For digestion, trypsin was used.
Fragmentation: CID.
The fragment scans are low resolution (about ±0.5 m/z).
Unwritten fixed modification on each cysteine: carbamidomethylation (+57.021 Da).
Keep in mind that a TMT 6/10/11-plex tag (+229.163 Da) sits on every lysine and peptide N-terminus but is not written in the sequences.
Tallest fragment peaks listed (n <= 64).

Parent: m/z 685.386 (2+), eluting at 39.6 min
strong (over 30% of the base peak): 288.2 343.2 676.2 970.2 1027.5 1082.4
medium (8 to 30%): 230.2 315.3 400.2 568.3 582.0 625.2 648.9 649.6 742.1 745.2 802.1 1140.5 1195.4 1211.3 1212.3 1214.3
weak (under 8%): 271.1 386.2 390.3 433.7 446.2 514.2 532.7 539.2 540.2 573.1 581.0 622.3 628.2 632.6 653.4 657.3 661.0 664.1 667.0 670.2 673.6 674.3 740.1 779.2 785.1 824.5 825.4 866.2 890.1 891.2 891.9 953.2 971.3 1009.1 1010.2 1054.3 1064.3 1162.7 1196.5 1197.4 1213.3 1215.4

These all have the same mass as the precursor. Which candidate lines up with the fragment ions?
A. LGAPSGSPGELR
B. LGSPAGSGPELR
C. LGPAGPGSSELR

Candidate C.

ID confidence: confident, 99%
Peak identities:
  288.2 y2
  745.2 y7
  802.1 y8
  970.2 y10
  1027.5 y11
  514.2 y11++
  343.2 b1
  400.2 b2
  568.3 b4
  625.2 b5
  779.2 b7
  866.2 b8
  1082.4 b10
  1195.4 b11
  271.1 y2-NH3
  573.1 y5-H2O
  315.3 a1
  676.2 parent-H2O++
  971.3 y10 isotope
  1196.5 b11 isotope